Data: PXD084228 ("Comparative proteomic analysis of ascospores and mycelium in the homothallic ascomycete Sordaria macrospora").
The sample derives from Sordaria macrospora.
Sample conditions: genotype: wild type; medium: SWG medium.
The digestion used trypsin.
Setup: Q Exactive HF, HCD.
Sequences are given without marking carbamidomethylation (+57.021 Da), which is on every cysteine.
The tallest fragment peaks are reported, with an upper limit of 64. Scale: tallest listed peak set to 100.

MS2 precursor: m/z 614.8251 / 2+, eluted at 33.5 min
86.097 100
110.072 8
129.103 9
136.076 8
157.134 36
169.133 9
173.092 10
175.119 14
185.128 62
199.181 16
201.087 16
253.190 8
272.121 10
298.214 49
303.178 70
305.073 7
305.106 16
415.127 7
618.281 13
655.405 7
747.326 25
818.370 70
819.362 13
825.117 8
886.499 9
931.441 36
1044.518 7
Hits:
* LALLAEEADQR: highly likely
Mods: none | Chemical formula: C52H89N15O19 | Cleavages seen: 7 of 10 | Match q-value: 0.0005
Fragment ions:
86.097	immonium L/I
303.178	y2
818.370	y7
185.128	b2
298.214	b3
157.134	a2
931.441	y8
747.326	y6
201.087	int AE
175.119	y1
618.281	y5
173.092	int AE-CO
1044.518	y9